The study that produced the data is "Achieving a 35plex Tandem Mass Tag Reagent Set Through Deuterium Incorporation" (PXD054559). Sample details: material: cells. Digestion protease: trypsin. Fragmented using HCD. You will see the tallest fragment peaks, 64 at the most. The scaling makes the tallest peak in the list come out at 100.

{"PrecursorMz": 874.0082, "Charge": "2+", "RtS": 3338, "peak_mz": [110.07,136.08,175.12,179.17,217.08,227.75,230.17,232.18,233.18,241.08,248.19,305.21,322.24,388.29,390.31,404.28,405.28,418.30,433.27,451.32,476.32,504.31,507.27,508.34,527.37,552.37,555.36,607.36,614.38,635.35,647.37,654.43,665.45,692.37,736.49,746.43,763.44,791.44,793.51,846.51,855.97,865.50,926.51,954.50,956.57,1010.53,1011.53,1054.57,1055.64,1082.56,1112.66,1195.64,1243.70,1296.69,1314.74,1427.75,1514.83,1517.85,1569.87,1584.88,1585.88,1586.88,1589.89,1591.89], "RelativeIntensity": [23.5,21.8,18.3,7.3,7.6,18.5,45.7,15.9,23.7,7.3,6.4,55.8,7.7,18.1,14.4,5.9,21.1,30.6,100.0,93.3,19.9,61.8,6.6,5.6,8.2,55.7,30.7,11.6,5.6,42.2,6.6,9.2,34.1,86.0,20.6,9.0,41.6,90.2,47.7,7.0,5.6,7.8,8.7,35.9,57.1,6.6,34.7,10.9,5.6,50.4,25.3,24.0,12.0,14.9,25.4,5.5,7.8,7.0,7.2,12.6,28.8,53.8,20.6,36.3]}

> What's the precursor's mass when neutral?
Result 1746.002 Da; calc: (m/z − 1.00728) × 2.

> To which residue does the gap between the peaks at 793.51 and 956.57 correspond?
Peak-to-peak difference 163.06; matches tyrosine (Y), residue mass 163.06.

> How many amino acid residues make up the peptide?
Residue count: 11.

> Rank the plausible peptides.
[+304.2071]-QAMGVYGALTK[+304.2071] [0.99]

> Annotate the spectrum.
- b1, 433.27
- y1, 451.32
- b5, 791.44
- b4, 692.37
- b2, 504.31
- y6, 956.57
- intact tag, 305.21
- y2, 552.37
- b8, 1082.56
- y5, 793.51
- b3, 635.35
- a5, 763.44
- b6, 954.50
- b7, 1011.53
- y3, 665.45
- y10, 1314.74
- y8, 1112.66
- b9, 1195.64
- immonium Y, 136.08
- a1, 405.28
- y4, 736.49
- a2, 476.32
- b10, 1296.69
- y9, 1243.70
- a3, 607.36
- a8, 1054.57
- a6, 926.51
- y7, 1055.64

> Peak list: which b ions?
b1, b2, b3, b4, b5, b6, b7, b8, b9 and b10.

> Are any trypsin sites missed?
None present.

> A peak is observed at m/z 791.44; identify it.
The ion b5 gives the peak at m/z 791.44; it corresponds to the first 5 residues (QAMGV), charge 1+.